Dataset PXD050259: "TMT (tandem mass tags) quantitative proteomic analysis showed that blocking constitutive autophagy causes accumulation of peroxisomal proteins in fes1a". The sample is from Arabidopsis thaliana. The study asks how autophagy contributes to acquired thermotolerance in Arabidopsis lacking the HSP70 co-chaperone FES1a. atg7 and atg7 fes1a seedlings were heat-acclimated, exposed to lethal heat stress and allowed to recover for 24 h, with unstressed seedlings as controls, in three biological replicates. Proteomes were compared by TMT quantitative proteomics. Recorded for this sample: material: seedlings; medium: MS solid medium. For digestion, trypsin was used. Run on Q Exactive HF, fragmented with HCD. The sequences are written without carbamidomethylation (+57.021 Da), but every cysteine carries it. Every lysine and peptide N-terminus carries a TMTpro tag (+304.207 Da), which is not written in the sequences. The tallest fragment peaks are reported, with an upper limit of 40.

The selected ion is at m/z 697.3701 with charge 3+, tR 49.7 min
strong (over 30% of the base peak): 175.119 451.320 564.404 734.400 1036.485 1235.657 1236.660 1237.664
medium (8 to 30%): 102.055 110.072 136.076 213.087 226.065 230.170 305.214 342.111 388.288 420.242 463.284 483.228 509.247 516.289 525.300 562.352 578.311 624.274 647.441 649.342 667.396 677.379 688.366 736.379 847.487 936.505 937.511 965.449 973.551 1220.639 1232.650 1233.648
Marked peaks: 451.32 (y1+ +K), 564.40 (y2+ +I), 578.31 (b3+ +EGS), 649.34 (b4+ +A), 736.38 (b5+ +S), 965.45 (b7+ +ND), 1036.49 (b8+ +A), 647.44 (y3-CH4SO+), 463.28 (a2+), 102.06 (E immonium), 305.21 (cleaved tag)
Best candidate: EGSASNDAIETM[+15.9949]IK
Conf.: almost certain, 99%
PTMs: oxidation on M12
Molecular formula: C75[13C]14H150N18[15N]4O32S
Calculated monoisotopic mass: 2089.0858 Da
Precursor error: +1.3 ppm
Share of listed intensity explained: 39%
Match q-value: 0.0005
Residues whose order the peaks leave open: E1-S3, N6-D7, I9-M12